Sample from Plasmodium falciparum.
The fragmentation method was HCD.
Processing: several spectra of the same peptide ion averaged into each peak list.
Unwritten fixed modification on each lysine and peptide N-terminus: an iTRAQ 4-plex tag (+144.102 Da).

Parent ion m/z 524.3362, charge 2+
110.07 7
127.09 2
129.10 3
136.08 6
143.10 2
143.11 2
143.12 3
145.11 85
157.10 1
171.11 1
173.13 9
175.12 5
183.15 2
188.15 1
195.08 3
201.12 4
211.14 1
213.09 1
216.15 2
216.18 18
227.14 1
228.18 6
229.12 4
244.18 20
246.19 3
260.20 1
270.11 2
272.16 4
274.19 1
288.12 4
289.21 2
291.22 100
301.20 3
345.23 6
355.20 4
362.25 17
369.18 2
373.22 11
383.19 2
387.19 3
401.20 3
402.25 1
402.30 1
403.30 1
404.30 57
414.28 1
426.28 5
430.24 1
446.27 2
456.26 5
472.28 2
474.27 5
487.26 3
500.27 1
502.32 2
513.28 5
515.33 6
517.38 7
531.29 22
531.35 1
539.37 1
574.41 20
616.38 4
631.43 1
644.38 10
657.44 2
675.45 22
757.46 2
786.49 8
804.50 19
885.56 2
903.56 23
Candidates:
#1 VETGILK (confidence 99%)
Theoretical neutral mass: 1046.6579 Da
Matched intensity: 75%
Order not shown by the fragments: none
Fragment annotation:
291.22 y1
404.30 y2
517.38 y3
574.41 y4
675.45 y5
804.50 y6
244.18 b1
373.22 b2
474.27 b3
531.29 b4
644.38 b5
757.46 b6
274.19 y1-17
657.44 y5-18
786.49 y6-18
456.26 b3-18
513.28 b4-18
216.18 a1
345.23 a2
446.27 a3
616.38 a5
515.33 precursor-18^2
143.12 int(GI-28)
171.11 int(GI)
270.11 int(ETG-18)
272.16 int(TGI)
288.12 int(ETG)
401.20 int(ETGI)
145.11 whole tag